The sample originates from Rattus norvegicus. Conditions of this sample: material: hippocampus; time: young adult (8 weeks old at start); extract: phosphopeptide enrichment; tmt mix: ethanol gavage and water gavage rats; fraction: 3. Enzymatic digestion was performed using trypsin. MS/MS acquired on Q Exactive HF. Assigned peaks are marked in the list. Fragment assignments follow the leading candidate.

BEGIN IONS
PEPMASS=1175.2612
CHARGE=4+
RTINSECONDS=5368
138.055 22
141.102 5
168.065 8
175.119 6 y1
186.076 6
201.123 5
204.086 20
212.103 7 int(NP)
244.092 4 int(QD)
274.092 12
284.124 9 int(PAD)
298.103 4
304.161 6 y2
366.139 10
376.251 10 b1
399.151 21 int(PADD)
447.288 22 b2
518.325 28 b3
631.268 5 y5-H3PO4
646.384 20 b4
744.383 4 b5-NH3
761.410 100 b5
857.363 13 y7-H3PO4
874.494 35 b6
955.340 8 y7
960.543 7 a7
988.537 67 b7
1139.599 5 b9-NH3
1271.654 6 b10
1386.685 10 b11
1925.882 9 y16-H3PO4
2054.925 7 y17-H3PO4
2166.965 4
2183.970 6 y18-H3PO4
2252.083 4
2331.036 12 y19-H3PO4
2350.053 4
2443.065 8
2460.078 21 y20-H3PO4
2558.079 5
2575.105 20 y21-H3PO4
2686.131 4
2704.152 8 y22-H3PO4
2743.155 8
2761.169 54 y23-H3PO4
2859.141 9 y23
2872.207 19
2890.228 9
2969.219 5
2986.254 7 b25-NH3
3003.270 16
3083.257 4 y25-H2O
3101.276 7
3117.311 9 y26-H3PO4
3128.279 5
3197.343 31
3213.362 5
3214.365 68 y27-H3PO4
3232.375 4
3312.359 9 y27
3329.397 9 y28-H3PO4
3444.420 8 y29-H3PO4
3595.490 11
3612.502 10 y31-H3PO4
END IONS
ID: [TMTpro]-AAAQDINPADDPNNQGEDEFEEAEQVREENLPEES[Phospho]EER (confident, 99%)
Modifications: a TMTpro tag on the N-terminus and phosphorylation on S35
Formula: C183[13C]7H291N52[15N]2O83P
Monoisotopic mass: 4697.0123 Da
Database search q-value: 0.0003
Measured neutral mass: 4697.016 Da
Order not shown by the fragments: P8-D10, P12-Q15, G16-L31, P32-E36